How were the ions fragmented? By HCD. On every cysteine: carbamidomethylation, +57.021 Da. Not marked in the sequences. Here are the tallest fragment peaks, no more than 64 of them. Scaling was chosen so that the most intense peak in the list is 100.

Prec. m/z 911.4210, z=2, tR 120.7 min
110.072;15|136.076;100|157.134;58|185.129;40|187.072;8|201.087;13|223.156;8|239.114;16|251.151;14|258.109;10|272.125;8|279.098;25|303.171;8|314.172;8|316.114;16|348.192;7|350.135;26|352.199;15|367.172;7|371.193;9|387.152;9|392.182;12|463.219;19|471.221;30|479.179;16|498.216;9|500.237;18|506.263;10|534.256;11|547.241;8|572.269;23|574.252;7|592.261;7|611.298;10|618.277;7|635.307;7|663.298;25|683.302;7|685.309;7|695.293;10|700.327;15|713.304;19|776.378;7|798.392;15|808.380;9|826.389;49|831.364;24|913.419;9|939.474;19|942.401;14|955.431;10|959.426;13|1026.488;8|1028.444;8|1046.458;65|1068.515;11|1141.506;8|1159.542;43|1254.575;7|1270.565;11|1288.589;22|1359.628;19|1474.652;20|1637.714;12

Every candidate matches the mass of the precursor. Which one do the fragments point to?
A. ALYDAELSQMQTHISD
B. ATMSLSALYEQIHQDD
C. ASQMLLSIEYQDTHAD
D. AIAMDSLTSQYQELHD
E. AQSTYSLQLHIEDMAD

ALYDAELSQMQTHISD, option A. b and y ion matches: 17 for A, 0 for B, 0 for C, 2 for D and 0 for E.

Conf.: near certain
Ion assignments:
110.072 → imm(H)
136.076 → imm(Y)
157.134 → a2
185.129 → b2
187.072 → internal DA
201.087 → internal AE
223.156 → internal HI-CO
239.114 → internal TH
251.151 → internal HI
279.098 → internal YD
314.172 → internal AEL
316.114 → internal DAE
348.192 → b3
350.135 → internal YDA
352.199 → internal THI
367.172 → internal QTH
392.182 → internal LYD
463.219 → b4
471.221 → y4
479.179 → internal YDAE
498.216 → internal MQTH
506.263 → a5
534.256 → b5
572.269 → y5
635.307 → a6
663.298 → b6
683.302 → y6-NH3
700.327 → y6
776.378 → b7
831.364 → y7
942.401 → y8-NH3
959.426 → y8
1028.444 → y9-H2O
1046.458 → y9
1159.542 → y10
1270.565 → y11-H2O
1288.589 → y11
1359.628 → y12
1474.652 → y13
1637.714 → y14